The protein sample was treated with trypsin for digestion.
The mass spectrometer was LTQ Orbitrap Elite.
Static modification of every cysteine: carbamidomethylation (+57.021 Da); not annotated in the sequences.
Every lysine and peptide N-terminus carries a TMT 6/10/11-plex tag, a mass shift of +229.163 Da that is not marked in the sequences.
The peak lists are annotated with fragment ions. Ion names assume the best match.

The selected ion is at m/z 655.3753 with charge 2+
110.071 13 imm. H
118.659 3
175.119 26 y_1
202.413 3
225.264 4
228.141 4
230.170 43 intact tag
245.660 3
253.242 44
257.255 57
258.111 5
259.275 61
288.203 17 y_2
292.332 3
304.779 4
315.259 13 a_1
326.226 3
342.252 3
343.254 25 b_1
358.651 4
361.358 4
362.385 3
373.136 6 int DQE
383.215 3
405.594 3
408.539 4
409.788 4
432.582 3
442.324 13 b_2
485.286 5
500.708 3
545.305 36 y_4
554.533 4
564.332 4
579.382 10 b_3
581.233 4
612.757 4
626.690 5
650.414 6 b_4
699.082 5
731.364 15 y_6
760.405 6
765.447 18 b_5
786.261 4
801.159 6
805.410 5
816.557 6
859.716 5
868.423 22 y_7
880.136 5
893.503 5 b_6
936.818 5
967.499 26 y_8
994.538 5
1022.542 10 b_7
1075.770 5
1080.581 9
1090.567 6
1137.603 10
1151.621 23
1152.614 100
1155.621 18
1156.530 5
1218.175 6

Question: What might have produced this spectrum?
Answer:
- LVHADQEIR (confidence 99%)

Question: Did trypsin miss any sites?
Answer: Missed cleavages: none.

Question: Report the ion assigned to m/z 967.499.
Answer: The annotation at m/z 967.499 is y_8, which stands for the last 8 residues (VHADQEIR), charge 1+.

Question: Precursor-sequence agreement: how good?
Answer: With a calculated m/z of 655.3749, the error comes to +0.6 ppm.